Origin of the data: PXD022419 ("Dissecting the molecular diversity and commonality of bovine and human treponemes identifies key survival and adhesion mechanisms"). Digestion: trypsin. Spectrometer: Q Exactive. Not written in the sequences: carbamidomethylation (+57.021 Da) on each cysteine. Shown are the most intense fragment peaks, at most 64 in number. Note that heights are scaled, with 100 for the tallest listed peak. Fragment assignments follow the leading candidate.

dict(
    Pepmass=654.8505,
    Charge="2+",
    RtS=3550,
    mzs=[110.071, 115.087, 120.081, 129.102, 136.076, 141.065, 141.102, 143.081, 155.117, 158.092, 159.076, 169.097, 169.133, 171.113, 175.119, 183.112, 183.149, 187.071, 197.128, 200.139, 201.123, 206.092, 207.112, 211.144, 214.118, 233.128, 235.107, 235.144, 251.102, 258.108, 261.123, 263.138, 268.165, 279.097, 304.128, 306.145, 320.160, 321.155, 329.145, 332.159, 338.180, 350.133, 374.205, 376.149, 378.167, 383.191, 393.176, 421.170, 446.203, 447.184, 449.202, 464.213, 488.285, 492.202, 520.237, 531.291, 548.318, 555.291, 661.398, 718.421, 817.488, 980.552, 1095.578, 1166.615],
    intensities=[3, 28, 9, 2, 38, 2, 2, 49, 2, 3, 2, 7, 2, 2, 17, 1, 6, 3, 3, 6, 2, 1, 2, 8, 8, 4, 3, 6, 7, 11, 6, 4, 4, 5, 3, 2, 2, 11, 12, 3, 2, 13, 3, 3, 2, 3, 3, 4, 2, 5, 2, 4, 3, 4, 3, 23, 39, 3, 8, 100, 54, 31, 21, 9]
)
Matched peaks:
ion	m/z
y1	175.12
y2	338.18
y4	548.32
y5	661.40
y6	718.42
y7	817.49
y8	980.55
y9	1095.58
y10	1166.62
b2	143.08
b3	214.12
b4	329.15
b5	492.20
y1-NH3	158.09
y2-NH3	321.16
y4-NH3	531.29
a2	115.09
a5	464.21
int. AD-CO	159.08
int. GL	171.11
int. LP-CO	183.15
int. AD	187.07
int. LP	211.14
int. YV-CO	235.14
int. DY-CO	251.10
int. AAD	258.11
int. YV	263.14
int. GLP	268.17
int. DY	279.10
int. YVG	320.16
int. ADY	350.13
int. PLY	374.21
int. DYV	378.17
int. AADY	421.17
int. ADYV	449.20
imm. Y	136.08
Match: AAADYVGLPLYR (99%)
Calculated monoisotopic mass: 1307.6874 Da; Precursor mass error: -0.7 ppm; Bonds covered: 9 of 11; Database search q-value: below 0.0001; Protein match: Enolase (eno, A0AA87NK67); Residues the ladder does not order: P9-L10